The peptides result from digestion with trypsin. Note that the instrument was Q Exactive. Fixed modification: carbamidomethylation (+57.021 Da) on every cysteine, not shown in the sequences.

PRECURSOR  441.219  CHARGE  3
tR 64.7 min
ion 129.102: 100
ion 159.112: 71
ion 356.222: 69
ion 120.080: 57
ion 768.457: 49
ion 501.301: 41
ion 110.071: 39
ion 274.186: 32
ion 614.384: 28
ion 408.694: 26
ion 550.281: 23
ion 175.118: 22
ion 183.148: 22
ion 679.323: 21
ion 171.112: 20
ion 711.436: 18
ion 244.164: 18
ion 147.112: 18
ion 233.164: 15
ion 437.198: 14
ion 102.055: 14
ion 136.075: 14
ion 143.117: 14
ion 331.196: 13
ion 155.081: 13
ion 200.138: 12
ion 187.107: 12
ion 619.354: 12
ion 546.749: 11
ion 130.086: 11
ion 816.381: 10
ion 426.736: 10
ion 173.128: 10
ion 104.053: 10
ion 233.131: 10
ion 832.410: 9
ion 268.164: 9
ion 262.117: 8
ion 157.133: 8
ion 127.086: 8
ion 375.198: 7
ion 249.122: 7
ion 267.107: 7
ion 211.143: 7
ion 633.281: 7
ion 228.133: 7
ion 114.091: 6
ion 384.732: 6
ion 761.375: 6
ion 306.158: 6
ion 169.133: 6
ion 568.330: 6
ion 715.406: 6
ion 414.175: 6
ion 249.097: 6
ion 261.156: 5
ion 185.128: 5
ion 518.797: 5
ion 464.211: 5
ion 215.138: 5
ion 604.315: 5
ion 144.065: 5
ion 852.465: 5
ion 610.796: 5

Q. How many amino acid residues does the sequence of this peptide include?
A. 10 amino acid residues.

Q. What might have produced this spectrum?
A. TKFEHELMMR - secure, 99%

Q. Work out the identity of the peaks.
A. 175.118 = y1, 306.158 = y2, 437.198 = y3, 550.281 = y4, 679.323 = y5, 816.381 = y6, 408.694 = y6++, 546.749 = y8++, 610.796 = y9++, 464.211 = y7-H2O++, 414.175 = int(FEH), 102.055 = imm E, 104.053 = imm M, 110.071 = imm H, 120.080 = imm F

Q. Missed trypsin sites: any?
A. The count is 1, after K2.

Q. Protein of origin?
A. Type I keratin-like protein (C0LMQ3), residues 70 to 79; the same sequence is also encoded elsewhere (other genes: 1).

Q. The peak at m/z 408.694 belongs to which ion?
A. The signal at m/z 408.694 corresponds to y6++, namely the last 6 residues (HELMMR), charge 2+.

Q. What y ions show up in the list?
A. y1, y2, y3, y4, y5, y6, y8 and y9.